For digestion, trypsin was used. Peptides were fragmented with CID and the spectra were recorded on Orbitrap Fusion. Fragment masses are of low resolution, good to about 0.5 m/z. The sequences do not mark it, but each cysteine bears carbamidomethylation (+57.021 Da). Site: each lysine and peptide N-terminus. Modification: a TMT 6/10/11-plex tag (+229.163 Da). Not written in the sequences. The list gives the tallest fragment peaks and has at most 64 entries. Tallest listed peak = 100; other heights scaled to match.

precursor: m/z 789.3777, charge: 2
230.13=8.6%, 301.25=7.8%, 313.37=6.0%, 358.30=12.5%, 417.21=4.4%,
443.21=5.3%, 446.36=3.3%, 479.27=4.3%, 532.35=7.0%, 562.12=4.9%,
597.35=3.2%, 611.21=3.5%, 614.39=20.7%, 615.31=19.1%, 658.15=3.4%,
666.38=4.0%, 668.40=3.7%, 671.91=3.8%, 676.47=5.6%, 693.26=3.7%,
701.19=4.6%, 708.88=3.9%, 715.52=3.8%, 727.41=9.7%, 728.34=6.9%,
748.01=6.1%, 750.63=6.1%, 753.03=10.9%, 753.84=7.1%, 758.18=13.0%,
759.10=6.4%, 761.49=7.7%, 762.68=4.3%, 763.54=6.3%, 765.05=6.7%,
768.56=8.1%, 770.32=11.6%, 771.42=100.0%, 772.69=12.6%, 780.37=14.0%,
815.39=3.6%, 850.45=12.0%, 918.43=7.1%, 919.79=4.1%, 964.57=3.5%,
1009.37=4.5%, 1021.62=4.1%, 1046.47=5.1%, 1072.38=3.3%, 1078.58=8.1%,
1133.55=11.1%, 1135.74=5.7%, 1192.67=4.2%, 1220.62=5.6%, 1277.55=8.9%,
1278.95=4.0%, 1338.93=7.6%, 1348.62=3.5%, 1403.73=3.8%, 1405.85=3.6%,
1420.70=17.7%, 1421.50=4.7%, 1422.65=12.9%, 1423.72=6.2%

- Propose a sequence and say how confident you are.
  AGSSGSSSGGGGGGPGGR
Match probability: 99%

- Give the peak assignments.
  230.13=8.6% ?, 301.25=7.8% b_1, 313.37=6.0% ?, 358.30=12.5% b_2, 417.21=4.4% ?,
443.21=5.3% y_5, 446.36=3.3% ?, 479.27=4.3% ?, 532.35=7.0% b_4, 562.12=4.9% ?,
597.35=3.2% y_8-NH3, 611.21=3.5% ?, 614.39=20.7% y_8, 615.31=19.1% ?, 658.15=3.4% ?,
666.38=4.0% ?, 668.40=3.7% ?, 671.91=3.8% ?, 676.47=5.6% b_6, 693.26=3.7% ?,
701.19=4.6% ?, 708.88=3.9% ?, 715.52=3.8% ?, 727.41=9.7% ?, 728.34=6.9% ?,
748.01=6.1% ?, 750.63=6.1% ?, 753.03=10.9% ?, 753.84=7.1% ?, 758.18=13.0% ?,
759.10=6.4% ?, 761.49=7.7% ?, 762.68=4.3% ?, 763.54=6.3% b_7, 765.05=6.7% ?,
768.56=8.1% ?, 770.32=11.6% ?, 771.42=100.0% ?, 772.69=12.6% ?, 780.37=14.0% p-H2O++,
815.39=3.6% y_11, 850.45=12.0% b_8, 918.43=7.1% ?, 919.79=4.1% ?, 964.57=3.5% b_10,
1009.37=4.5% ?, 1021.62=4.1% b_11, 1046.47=5.1% y_14, 1072.38=3.3% ?, 1078.58=8.1% b_12,
1133.55=11.1% y_15, 1135.74=5.7% ?, 1192.67=4.2% b_14, 1220.62=5.6% y_16, 1277.55=8.9% y_17,
1278.95=4.0% ?, 1338.93=7.6% ?, 1348.62=3.5% ?, 1403.73=3.8% b_17, 1405.85=3.6% ?,
1420.70=17.7% ?, 1421.50=4.7% ?, 1422.65=12.9% ?, 1423.72=6.2% ?

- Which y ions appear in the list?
  y5, y8, y11, y14, y15, y16 and y17.